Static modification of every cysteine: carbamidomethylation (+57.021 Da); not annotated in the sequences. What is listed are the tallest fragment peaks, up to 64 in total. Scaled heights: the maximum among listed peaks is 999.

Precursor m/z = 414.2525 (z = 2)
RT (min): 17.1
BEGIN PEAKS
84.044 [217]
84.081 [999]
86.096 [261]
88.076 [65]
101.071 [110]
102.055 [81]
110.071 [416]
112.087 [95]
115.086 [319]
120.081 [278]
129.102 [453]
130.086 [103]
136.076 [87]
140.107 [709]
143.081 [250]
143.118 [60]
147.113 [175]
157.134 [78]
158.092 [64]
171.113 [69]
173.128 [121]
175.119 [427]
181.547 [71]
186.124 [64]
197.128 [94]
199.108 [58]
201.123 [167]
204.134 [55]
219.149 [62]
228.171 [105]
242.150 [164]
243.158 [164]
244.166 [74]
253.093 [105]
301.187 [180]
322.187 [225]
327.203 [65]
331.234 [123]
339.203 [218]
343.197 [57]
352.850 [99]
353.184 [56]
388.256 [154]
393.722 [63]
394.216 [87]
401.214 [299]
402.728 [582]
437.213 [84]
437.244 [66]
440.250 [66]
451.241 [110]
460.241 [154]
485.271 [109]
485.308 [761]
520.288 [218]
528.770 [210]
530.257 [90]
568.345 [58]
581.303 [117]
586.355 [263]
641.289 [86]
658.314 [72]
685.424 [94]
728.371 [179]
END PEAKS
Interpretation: AALAEKPK [70%]; alternatively other [30%]
Precursor neutral mass: 826.490 Da
What each peak is:
84.044 → imm E-H2O
84.081 → imm K-NH3
86.096 → imm L/I
102.055 → imm E
115.086 → a_2
129.102 → y_1-H2O
130.086 → y_1-NH3
143.081 → b_2
147.113 → y_1
228.171 → a_3
242.150 → y_4-H2O++
244.166 → y_2
327.203 → b_4
685.424 → y_6
Looks chimeric with: GKEAVVQEPER (3+), giving y_1 175.119, b_2 186.124, y_3 401.214, b_5 485.271, y_4 530.257, y_5 658.314

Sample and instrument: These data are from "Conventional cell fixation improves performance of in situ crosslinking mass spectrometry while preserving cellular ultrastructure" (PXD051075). Species listed for the study: Escherichia coli and Homo sapiens. Sample conditions: strain: A549; material: cells; treatment: 4% formaldehyde fixation; dose: 1 mM labeling reagent; time: 30 min labeling; medium: Ham's F-12K with 10% FBS. Protein digestion was performed with trypsin. Acquisition: HCD on Orbitrap Eclipse.